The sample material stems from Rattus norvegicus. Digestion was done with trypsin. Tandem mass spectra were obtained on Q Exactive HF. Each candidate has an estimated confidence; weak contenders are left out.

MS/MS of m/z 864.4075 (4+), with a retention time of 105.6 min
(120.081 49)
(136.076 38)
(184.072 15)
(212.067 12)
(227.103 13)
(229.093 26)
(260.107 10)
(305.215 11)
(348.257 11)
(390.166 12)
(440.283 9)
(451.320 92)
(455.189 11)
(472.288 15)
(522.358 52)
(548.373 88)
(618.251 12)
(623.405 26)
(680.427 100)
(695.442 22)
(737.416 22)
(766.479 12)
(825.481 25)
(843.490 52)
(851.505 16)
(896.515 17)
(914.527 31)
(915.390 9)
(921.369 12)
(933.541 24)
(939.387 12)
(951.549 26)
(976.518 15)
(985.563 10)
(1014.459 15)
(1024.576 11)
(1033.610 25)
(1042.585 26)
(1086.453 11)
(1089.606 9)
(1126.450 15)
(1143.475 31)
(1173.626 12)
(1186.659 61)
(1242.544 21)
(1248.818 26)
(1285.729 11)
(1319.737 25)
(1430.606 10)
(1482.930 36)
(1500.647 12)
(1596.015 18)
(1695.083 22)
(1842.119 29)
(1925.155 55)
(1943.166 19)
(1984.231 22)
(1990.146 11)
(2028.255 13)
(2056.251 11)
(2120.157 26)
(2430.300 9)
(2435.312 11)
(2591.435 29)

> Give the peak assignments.
680.427 y(4) | 451.320 y(1) | 843.490 y(5) | 522.358 y(2) | 120.081 Imm-F | 136.076 Imm-Y | 914.527 y(6) | 1143.475 b(10) | 1042.585 y(8) | 229.093 b(2) | 623.405 y(3) | 825.481 y(5)-H2O | 1242.544 b(11) | 896.515 y(6)-H2O | 1126.450 b(10)-NH3 | 227.103 int. PE | 921.369 b(8)-H2O | 939.387 b(8) | 1173.626 y(9) | 390.166 int. PEY | 212.067 b(2)-NH3 | 618.251 b(5) | 1024.576 y(8)-H2O | 305.215 tag ion | 1086.453 b(9) | 455.189 b(4) | 1430.606 b(13) | 985.563 y(7) | 260.107 int. MGA

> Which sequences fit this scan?
1) NNPEYSSFFGVMGASSAMVFSAMGAAYGTAK[TMTpro] (firm)